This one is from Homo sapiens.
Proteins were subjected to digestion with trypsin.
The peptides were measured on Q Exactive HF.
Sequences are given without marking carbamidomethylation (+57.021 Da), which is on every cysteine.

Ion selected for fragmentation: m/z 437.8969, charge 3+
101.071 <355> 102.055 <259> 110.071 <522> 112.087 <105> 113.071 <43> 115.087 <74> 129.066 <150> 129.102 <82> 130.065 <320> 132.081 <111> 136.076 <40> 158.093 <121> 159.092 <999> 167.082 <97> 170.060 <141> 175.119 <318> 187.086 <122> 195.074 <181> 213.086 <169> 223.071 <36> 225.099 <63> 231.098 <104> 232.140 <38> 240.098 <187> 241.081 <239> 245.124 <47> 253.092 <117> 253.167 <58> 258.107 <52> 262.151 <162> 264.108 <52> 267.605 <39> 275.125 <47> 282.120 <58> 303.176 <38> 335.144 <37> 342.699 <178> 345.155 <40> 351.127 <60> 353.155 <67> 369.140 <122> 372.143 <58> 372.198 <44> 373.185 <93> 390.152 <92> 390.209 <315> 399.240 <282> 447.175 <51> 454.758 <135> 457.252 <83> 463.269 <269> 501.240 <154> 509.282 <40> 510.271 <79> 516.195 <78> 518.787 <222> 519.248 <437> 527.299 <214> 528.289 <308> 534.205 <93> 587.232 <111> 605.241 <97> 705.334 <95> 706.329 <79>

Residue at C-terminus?
R, arginine.

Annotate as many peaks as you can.
101.07 = Q immonium, 102.06 = a1, 112.09 = R-NH3 immonium, 158.09 = y1-NH3, 175.12 = y1, 231.10 = a2, 241.08 = b2-H2O, 303.18 = y2, 342.70 = y5(2+), 369.14 = b3-H2O, 399.24 = y6(2+), 454.76 = y7-NH3(2+), 463.27 = y7(2+), 518.79 = y8-NH3(2+), 527.30 = y8(2+), 528.29 = y4

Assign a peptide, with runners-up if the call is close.
EEQQLRPQQR, 99%

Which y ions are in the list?
y1, y2, y4, y5, y6, y7 and y8.

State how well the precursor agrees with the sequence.
Computed m/z 437.8970, giving -0.2 ppm error.

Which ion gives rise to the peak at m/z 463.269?
The identity of the m/z 463.269 peak is y7(2+): the last 7 residues (QLRPQQR), charge 2+.